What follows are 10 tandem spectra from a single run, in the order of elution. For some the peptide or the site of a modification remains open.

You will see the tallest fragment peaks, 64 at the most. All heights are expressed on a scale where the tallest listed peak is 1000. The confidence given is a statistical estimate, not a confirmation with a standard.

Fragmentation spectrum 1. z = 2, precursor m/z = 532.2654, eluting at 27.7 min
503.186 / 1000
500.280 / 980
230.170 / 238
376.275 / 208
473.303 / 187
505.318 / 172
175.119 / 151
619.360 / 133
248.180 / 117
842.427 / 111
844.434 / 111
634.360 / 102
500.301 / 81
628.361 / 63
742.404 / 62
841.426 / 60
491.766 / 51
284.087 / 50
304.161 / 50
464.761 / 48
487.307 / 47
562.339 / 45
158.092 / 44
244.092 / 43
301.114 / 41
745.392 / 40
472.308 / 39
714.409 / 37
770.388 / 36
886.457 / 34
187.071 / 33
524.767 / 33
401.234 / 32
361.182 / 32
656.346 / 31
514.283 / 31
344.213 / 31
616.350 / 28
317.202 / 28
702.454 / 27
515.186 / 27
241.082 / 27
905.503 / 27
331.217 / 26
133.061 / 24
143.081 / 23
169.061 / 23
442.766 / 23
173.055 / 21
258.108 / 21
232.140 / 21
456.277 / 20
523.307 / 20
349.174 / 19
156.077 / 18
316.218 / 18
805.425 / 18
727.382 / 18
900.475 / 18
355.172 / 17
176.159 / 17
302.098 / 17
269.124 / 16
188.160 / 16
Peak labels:
230.170  tag ion
175.119  y1
304.161  y2
158.092  y1-NH3
344.213  b1
316.218  a1
Putative peptide: (+229.16)-NDTAEER
Certainty: 25%
Competing matches: none of these, 75%

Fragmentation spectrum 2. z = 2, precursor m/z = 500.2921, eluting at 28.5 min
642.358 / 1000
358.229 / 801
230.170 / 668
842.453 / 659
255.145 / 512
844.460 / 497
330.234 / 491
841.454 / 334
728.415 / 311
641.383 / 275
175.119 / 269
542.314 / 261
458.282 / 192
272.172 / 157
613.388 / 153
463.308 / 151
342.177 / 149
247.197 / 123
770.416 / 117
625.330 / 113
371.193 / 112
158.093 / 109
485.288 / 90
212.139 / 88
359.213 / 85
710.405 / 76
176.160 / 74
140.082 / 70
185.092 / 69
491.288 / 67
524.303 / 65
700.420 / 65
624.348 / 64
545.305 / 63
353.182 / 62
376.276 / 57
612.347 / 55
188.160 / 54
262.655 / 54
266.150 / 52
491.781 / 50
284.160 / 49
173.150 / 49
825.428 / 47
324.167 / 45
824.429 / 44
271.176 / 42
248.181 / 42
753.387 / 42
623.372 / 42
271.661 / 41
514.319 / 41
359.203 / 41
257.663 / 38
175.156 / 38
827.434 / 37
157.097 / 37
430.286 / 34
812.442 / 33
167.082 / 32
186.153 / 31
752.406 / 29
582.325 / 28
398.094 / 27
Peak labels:
642.358  y6
358.229  b1
230.170  tag ion
255.145  y2-NH3
330.234  a1
728.415  b5
641.383  b4
175.119  y1
542.314  b3
272.172  y2
613.388  a4
342.177  y3-NH3
625.330  y6-NH3
371.193  internal PSVS
158.093  y1-NH3
710.405  b5-H2O
185.092  internal PS
491.288  p-H2O^2
524.303  b3-H2O
700.420  a5
545.305  y5
266.150  internal PSV-H2O
491.781  p-NH3^2
284.160  internal PSV
623.372  b4-H2O
514.319  a3
359.203  y3
157.097  internal PS-CO
167.082  internal PS-H2O
Putative peptide: (+229.16)-QPSVSPR
Certainty: 95%

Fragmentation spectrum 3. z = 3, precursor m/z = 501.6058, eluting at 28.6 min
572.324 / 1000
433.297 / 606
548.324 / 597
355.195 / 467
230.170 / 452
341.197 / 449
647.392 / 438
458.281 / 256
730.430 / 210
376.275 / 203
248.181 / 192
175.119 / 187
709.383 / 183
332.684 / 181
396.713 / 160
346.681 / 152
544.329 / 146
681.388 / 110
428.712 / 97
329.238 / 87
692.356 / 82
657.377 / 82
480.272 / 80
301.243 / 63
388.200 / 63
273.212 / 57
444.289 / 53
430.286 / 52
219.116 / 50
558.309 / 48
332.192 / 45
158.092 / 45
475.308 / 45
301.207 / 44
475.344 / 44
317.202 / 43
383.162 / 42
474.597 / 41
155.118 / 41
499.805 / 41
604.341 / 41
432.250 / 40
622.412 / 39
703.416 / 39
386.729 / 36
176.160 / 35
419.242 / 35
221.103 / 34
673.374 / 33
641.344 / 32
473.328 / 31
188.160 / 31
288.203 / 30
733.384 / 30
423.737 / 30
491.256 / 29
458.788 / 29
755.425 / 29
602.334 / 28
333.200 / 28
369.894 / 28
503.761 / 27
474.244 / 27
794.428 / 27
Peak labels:
572.324  b3
433.297  y2
548.324  y3
355.195  b4^2
230.170  tag ion
647.392  y4
458.281  b2
730.430  y5-CH4SO
376.275  y1
709.383  b4
346.681  b4-NH3^2
544.329  a3
681.388  a4
428.712  b5^2
329.238  b1
692.356  b4-NH3
480.272  p-CH4SO^3
301.243  a1
430.286  a2
794.428  y5
Putative peptide: (+229.16)-VENHM(+15.99)VDGK(+229.16)
Certainty: 99%

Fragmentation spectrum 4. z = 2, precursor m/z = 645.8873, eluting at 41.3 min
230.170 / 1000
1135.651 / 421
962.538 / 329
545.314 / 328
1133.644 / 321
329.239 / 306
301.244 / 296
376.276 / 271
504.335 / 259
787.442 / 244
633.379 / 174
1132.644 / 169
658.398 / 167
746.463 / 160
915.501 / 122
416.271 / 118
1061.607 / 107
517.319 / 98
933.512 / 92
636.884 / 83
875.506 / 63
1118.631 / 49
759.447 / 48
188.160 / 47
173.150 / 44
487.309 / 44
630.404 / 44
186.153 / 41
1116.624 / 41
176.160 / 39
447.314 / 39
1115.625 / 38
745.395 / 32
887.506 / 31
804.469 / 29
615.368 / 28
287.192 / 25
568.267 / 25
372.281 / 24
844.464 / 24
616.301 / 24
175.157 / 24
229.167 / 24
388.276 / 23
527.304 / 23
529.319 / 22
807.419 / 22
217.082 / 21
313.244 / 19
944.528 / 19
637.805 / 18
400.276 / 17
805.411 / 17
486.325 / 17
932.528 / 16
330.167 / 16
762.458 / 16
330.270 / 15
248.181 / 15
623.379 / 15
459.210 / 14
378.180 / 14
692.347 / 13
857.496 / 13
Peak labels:
230.170  tag ion
962.538  y6
545.314  b3
329.239  b1
301.244  a1
376.276  y1
504.335  y2
787.442  b5
633.379  y3
658.398  b4
746.463  y4
915.501  b6
416.271  b2
517.319  a3
636.884  p-H2O^2
875.506  y5
759.447  a5
487.309  y2-NH3
630.404  a4
887.506  a6
615.368  y3-H2O
388.276  a2
527.304  b3-H2O
217.082  internal SE
944.528  y6-H2O
486.325  y2-H2O
330.167  internal SEL
459.210  internal SELE
857.496  y5-H2O
Putative peptide: (+229.16)-VSELEQK(+229.16)
Certainty: 95%

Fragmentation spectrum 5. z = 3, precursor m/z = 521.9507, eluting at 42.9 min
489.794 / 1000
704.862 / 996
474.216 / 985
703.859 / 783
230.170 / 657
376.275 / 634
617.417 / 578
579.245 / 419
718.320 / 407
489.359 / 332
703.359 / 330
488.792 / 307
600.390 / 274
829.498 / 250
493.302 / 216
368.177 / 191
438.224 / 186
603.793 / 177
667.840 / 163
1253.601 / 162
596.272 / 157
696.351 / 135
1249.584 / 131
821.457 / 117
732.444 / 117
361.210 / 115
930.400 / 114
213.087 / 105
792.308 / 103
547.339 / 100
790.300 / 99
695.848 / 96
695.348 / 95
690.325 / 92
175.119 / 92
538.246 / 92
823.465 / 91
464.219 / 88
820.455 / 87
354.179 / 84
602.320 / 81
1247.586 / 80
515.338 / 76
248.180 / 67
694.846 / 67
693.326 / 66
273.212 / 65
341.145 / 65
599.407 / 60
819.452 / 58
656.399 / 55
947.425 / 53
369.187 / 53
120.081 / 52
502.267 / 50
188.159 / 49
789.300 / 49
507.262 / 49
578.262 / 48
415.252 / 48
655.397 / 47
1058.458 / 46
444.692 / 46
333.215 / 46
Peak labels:
474.216  b6^2
230.170  tag ion
376.275  y1
617.417  y3
579.245  b3
718.320  b4-NH3
489.359  y2
600.390  y3-NH3
829.498  y5
493.302  y6^2
368.177  b4^2
732.444  y4
361.210  b1
930.400  b6-NH3
213.087  internal PD
538.246  b7^2
464.219  b2
602.320  y8^2
341.145  internal PDQ
599.407  y3-H2O
947.425  b6
369.187  internal DRP
415.252  y5^2
1058.458  b7-NH3
333.215  a1
Putative peptide: [+229.1629]-MCDRPDQLK[+229.1629]
Certainty: 90%

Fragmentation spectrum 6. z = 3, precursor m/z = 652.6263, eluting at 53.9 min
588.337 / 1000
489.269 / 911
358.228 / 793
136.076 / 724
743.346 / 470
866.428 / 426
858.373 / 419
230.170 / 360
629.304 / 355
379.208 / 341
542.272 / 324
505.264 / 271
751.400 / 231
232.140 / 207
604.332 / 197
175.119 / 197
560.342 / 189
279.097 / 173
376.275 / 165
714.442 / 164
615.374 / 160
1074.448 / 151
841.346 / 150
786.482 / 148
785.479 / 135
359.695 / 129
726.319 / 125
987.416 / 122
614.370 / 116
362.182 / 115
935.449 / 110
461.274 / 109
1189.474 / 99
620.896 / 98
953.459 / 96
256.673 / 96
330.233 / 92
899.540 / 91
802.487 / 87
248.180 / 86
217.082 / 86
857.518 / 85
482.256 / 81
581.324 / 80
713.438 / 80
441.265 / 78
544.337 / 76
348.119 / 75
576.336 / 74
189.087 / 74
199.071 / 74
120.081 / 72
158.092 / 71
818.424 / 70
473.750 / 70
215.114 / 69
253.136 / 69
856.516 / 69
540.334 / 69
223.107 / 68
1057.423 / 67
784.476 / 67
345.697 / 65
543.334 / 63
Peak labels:
358.228  b1
136.076  imm Y
743.346  y6
858.373  y7
230.170  tag ion
629.304  y5
379.208  y3
542.272  y4
505.264  b2
232.140  y2
604.332  b3
175.119  y1
279.097  internal YD
1074.448  y9
841.346  y7-NH3
987.416  y8
362.182  y3-NH3
1189.474  y10
330.233  a1
217.082  internal SE
441.265  b2-CH4SO
576.336  a3
189.087  internal SE-CO
199.071  internal SE-H2O
120.081  imm F
158.092  y1-NH3
818.424  b5-CH4SO
215.114  y2-NH3
540.334  b3-CH4SO
1057.423  y9-NH3
Putative peptide: (+229.16)-QM(+15.99)VYDSEDNSYFGR
Certainty: 99%

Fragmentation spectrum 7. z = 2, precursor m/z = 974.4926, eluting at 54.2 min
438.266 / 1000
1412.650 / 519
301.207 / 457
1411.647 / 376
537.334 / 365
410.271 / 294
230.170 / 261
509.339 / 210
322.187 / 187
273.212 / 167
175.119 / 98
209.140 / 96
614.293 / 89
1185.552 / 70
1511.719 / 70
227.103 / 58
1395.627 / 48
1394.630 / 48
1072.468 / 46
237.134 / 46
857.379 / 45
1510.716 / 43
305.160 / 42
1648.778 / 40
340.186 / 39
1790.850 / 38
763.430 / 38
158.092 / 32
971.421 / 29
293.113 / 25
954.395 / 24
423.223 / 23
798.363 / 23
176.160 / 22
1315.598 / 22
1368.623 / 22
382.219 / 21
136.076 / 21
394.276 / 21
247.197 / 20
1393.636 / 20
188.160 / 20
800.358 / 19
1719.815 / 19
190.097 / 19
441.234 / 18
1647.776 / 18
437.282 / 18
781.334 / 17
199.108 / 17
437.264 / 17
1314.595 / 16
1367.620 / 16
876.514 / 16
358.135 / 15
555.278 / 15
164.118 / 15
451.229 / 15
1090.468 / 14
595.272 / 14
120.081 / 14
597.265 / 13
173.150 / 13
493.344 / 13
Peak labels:
438.266  b2
1412.650  y12 M+1
301.207  b1
1411.647  y12
537.334  b3
410.271  a2
230.170  tag ion
509.339  a3
322.187  y2
273.212  a1
175.119  y1
209.140  internal HV-CO
614.293  y4
1185.552  y10
1511.719  y13 M+1
227.103  internal PE
1395.627  y12-NH3 M+1
1394.630  y12-NH3
1072.468  y9
237.134  internal HV
857.379  y7
1510.716  y13
305.160  y2-NH3
340.186  internal PEL
763.430  b5
158.092  y1-NH3
971.421  y8
293.113  internal EY
954.395  y8-NH3
1315.598  y11 M+1
136.076  imm Y
1393.636  y12-H2O
800.358  y6
441.234  internal PELT
1647.776  y14
199.108  internal PE-CO
1314.595  y11
876.514  b6
358.135  internal NGGE
555.278  internal PELTN
451.229  y3
120.081  imm F
597.265  y4-NH3
Putative peptide: (+229.16)-AHVPELTNGGEYEFR
Certainty: 99%

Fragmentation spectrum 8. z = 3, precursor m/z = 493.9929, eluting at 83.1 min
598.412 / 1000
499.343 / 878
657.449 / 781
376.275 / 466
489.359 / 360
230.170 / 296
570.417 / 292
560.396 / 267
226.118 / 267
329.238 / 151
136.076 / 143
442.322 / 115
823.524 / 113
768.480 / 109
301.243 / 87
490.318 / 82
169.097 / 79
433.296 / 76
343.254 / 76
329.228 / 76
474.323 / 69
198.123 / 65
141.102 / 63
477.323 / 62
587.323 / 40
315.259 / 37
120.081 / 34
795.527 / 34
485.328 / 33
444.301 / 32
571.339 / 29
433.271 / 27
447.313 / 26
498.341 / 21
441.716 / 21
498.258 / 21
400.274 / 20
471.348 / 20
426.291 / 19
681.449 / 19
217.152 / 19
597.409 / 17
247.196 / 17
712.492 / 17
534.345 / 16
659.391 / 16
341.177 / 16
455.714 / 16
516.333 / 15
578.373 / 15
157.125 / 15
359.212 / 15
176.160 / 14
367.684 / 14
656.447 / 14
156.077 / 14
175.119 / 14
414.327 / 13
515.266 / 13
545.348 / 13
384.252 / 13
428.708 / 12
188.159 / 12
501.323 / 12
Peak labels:
598.412  b4
499.343  b3
657.449  y4
376.275  y1
489.359  y2
230.170  tag ion
570.417  a4
560.396  y3
226.118  internal PQ
329.238  b1
442.322  b2
823.524  b6
768.480  y5-NH3
301.243  a1
169.097  internal PA
329.228  y4^2
198.123  internal PQ-CO
141.102  internal PA-CO
795.527  a6
433.271  y6-NH3^2
471.348  a3
414.327  a2
Putative peptide: (+229.16)-VIGVPQPALK(+229.16)
Certainty: 99%

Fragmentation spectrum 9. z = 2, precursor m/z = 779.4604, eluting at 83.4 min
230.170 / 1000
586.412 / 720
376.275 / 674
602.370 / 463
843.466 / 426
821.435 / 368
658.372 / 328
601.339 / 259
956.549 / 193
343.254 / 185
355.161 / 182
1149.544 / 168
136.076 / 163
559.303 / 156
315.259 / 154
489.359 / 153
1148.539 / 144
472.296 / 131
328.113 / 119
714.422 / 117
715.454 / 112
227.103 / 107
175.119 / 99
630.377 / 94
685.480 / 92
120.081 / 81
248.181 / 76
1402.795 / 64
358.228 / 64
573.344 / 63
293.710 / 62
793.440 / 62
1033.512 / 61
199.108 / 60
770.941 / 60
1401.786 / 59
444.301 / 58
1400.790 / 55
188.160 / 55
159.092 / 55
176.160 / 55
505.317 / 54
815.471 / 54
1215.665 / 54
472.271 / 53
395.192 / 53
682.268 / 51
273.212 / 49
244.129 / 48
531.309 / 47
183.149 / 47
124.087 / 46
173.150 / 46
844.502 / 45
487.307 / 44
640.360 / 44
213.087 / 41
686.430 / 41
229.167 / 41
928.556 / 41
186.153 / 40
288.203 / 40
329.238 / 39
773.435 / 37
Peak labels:
230.170  tag ion
376.275  y1
602.370  y3
843.466  b5
601.339  b3
956.549  b6
343.254  b1
315.259  a1
472.296  b2
714.422  b4
715.454  y4
358.228  y4^2
573.344  a3
770.941  p-NH3^2
444.301  a2
505.317  y2
815.471  a5
1215.665  y8
844.502  y5
487.307  y2-H2O
686.430  a4
928.556  a6
Putative peptide: (+229.16)-IEEIELPEK(+229.16)
Certainty: 98%

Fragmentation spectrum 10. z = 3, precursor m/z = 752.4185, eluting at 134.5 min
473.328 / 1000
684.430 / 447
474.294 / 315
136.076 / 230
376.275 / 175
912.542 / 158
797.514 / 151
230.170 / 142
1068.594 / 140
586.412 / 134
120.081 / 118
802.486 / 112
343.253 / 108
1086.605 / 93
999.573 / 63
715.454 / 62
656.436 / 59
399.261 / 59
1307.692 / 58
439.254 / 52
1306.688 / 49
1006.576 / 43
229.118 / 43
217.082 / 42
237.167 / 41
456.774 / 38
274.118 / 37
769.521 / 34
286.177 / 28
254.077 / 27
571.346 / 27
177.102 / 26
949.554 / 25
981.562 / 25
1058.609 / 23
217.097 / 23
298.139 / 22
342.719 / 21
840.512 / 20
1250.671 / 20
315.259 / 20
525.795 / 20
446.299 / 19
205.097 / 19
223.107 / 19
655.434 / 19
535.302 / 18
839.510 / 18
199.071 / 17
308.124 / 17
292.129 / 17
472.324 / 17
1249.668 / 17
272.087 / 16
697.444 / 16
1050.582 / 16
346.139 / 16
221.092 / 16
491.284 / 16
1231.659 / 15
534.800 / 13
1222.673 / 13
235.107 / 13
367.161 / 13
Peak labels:
473.328  y2
684.430  b4
474.294  b2
136.076  imm Y
376.275  y1
912.542  b6
797.514  b5
230.170  tag ion
1068.594  b8-H2O
586.412  y3
120.081  imm F
802.486  y5
343.253  b1
1086.605  b8
999.573  b7
715.454  y4
656.436  a4
1307.692  b10 M+1
439.254  internal PLID
1306.688  b10
1006.576  y7
229.118  internal ID
217.082  internal SE
237.167  y2^2
274.118  internal GFS-H2O
769.521  a5
571.346  b3
177.102  internal GF-CO
949.554  y6
981.562  b7-H2O
1058.609  a8
217.097  internal FS-H2O
1250.671  b9 M+1
315.259  a1
446.299  a2
205.097  internal GF
199.071  internal SE-H2O
308.124  internal SYG
292.129  internal GFS
1249.668  b9
697.444  y4-H2O
221.092  internal YG
1231.659  b9-H2O
235.107  internal FS
Putative peptide: (+229.16)-LMPLIDSSYGFSELPK(+229.16)
Certainty: 99%

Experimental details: In terms of species, the sample is from Drosophila melanogaster. Conditions of this sample: run type: fraction series; strain: w1118; material: thorax (skeletal muscle), male; mixed conditions: age 1 week and 8 weeks; fraction: 10. Protease: trypsin. Acquisition: HCD on Orbitrap Fusion.